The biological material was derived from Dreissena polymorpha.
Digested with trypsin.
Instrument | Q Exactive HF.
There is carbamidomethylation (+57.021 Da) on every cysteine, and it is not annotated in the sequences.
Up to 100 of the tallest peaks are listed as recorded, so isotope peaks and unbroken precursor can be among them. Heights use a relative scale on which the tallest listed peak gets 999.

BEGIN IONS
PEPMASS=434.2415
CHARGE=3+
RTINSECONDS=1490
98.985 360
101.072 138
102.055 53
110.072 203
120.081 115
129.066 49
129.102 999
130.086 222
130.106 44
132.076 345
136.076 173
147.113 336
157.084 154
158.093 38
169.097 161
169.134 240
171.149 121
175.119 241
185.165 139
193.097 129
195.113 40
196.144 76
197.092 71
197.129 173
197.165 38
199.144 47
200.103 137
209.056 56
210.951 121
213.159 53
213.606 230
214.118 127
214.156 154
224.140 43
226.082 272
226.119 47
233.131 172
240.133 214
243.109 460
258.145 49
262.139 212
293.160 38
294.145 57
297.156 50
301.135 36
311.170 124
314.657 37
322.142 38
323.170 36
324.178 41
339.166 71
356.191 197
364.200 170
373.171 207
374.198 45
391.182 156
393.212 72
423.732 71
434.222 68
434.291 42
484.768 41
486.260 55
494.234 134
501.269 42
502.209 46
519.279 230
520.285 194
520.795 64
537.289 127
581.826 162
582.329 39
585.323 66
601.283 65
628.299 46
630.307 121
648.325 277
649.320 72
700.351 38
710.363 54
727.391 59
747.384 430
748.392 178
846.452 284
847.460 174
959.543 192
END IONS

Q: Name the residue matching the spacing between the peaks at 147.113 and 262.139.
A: gap=115.026; residue=aspartate (D); residue mass=115.027

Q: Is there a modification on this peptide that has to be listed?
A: Nope.

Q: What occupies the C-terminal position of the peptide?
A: Lysine, i.e. K.

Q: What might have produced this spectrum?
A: VNQLVVEKEDK
Est. probability: 99%

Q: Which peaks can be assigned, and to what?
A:
mz,ion
101.072,immonium Q
102.055,immonium E
129.102,y1-H2O
130.086,y1-NH3
130.106,y1-H2O 13C
147.113,y1
197.092,b2-NH3
214.118,b2
262.139,y2
356.191,NQL internal
373.171,y3-H2O
374.198,y6²⁺
391.182,y3
423.732,y7²⁺
501.269,y4-H2O
519.279,y4
630.307,y5-H2O
648.325,y5
747.384,y6
748.392,y6 13C
846.452,y7
847.460,y7 13C
959.543,y8

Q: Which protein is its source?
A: MIB/HERC2 domain-containing protein (DPMN_061406, A0A9D4C7D6), residues 123 to 133 (shared; other genes: 3).

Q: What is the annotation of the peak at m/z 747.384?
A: m/z 747.384 is y6: the last 6 residues (VEKEDK), charge 1+.

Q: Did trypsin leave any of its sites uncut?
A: 1; cleavage was missed after K8.